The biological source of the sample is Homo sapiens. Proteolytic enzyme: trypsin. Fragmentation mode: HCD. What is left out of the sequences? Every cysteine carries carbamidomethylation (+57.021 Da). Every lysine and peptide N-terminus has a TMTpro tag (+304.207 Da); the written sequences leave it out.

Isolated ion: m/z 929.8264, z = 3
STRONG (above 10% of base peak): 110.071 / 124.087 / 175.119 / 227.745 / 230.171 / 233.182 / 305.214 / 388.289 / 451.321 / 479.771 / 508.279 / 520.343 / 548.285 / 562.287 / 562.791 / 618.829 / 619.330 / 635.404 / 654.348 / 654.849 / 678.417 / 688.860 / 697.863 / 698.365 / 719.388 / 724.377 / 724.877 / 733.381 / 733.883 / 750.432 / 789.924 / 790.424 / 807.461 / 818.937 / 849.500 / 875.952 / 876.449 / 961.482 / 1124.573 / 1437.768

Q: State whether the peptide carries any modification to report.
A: None to report.

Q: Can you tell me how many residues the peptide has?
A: 21 residues.

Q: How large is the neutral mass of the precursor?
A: Using (m/z − 1.00728) × 3, the mass is 2786.457 Da.

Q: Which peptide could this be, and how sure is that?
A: DRPSFSEIASALGDSTVDSKP
Posterior probability: 99%
Runners-up: -

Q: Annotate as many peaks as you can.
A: 635.404 = y(3), 750.432 = y(4), 849.500 = y(5), 562.287 = b(7)++, 618.829 = b(8)++, 654.348 = b(9)++, 697.863 = b(10)++, 733.381 = b(11)++, 789.924 = b(12)++, 875.952 = b(14)++, 688.860 = b(10)-H2O++, 724.377 = b(11)-H2O++, 961.482 = b(16)-NH3++, 305.214 = whole tag, 562.791 = b(7)++ M+1, 619.330 = b(8)++ M+1, 654.849 = b(9)++ M+1, 698.365 = b(10)++ M+1, 724.877 = b(11)-H2O++ M+1, 733.883 = b(11)++ M+1, 790.424 = b(12)++ M+1

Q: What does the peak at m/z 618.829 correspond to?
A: m/z: 618.829 | Ion: b(8)++ | Description: the first 8 residues (DRPSFSEI), charge 2+